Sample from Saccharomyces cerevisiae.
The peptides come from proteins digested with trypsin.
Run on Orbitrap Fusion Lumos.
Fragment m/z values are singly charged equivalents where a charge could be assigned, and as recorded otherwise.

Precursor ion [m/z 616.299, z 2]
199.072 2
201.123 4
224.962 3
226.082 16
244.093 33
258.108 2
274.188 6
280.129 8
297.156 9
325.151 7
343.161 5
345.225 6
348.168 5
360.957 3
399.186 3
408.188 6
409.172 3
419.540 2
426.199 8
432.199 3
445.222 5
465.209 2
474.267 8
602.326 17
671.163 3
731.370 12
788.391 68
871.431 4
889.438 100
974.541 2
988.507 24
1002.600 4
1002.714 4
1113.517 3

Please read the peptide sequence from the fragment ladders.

The uncharged mass of the precursor at m/z 616.299 (2+) is 1230.583 Da.

y ions read from the C-terminal end; the starting point is water plus a proton (19.018):
y2 274.188: +255.170 = a gap (could be R + V, in either order)
y3 345.225: +71.037 = A
y4 474.267: +129.042 = E
y5 602.326: +128.059 = Q
y6 731.370: +129.044 = E
y7 788.391: +57.021 = G
y8 889.438: +101.047 = T
y9 988.507: +99.069 = V
Gap from the last y ion to MH+: 243.08 = a gap (could be D + Q, or E + N, or G + W, in either order)

b series read N-terminus first; origin at a proton (1.007):
b2 244.093: +243.086 = a gap (could be D + Q, or E + N, or G + W, in either order)
b3 343.161: +99.068 = V

What the steps support is [243.086]VTGEQEA[255.170]; they leave the rest open.

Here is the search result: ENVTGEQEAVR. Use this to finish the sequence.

- EN: calculated 243.086, observed 243.086
- VR: calculated 255.170, observed 255.170
Its calculated mass is 1230.584 Da, and the precursor gives 1230.583.

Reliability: 99%
Ion assignments: 201.123 internal-VT | 226.082 b2-18 | 244.093 b2 | 258.108 internal-EQ | 274.188 y2 | 325.151 b3-18 | 343.161 b3 | 345.225 y3 | 426.199 b4-18 | 445.222 y8^2 | 474.267 y4 | 602.326 y5 | 731.370 y6 | 788.391 y7 | 871.431 y8-18 | 889.438 y8 | 988.507 y9